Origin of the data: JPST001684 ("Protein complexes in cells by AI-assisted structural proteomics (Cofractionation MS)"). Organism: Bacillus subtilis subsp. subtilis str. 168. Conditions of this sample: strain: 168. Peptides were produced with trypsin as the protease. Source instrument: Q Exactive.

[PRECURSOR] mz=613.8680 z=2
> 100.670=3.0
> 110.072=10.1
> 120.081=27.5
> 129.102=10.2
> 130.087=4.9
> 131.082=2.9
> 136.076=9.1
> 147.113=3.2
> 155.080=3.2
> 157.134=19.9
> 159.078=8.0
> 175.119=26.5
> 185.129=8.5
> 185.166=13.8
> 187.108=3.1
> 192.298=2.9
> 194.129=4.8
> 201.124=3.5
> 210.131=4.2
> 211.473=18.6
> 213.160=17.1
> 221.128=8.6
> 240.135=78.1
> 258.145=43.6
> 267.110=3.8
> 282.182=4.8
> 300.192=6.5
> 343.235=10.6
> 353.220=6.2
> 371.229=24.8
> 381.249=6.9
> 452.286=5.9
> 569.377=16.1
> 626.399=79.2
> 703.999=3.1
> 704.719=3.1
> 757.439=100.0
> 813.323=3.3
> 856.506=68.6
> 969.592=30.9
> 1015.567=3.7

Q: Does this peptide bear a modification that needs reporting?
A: Negative.

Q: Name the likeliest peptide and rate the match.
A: ASVLVMGPLLAR, probability 99%

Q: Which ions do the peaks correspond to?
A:
757.439	y7
626.399	y6
240.135	b3-H2O
856.506	y8
258.145	b3
969.592	y9
175.119	y1
371.229	b4
157.134	int LA-CO
213.160	int VL
569.377	y5
185.166	int VL-CO
343.235	a4
185.129	int LA
159.078	b2
381.249	int GPLL
300.192	int SVL
353.220	b4-H2O
452.286	b5-H2O
282.182	int SVL-H2O
155.080	int GP
187.108	int SV
131.082	a2

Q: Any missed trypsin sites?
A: No site was missed.

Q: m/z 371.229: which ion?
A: It is b4 at m/z 371.229: the first 4 residues (ASVL), charge 1+.

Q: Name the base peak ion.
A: m/z 757.439, ion y7, the last 7 residues (MGPLLAR), charge 1+.

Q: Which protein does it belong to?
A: UDP-N-acetylglucosamine 1-carboxyvinyltransferase 1 (murAA, P70965), residues 94 to 105.